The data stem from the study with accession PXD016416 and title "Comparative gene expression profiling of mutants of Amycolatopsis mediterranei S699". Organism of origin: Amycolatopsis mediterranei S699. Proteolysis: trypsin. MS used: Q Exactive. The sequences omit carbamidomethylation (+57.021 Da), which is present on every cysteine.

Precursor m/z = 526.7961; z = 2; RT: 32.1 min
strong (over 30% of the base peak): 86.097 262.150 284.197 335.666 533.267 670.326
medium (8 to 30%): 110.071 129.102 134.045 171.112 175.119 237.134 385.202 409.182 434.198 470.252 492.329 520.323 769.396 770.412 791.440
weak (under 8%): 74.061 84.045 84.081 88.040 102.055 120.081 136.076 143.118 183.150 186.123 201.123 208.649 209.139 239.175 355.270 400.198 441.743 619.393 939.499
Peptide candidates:
1. LGLVHVGDSR 0.99
PTMs: none
Elemental formula: C45H77N15O14
Monoisotopic mass: 1051.5774 Da
Mass error: +0.2 ppm
Explained intensity: 85%
Backbone bonds with an ion: 8 of 9
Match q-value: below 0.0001
Organism: Amycolatopsis mediterranei
Fragment ions:
86.10  imm(L/I)
88.04  imm(D)
110.07  imm(H)
143.12  a2
171.11  b2
175.12  y1
209.14  internal-VH-CO
237.13  internal-VH
262.15  y2
284.20  b3
335.67  y6(2+)
385.20  y7(2+)
409.18  internal-HVGD
434.20  y4
441.74  y8(2+)
470.25  y9(2+)
492.33  a5
520.32  b5
533.27  y5
619.39  b6
670.33  y6
769.40  y7
791.44  b8
939.50  y9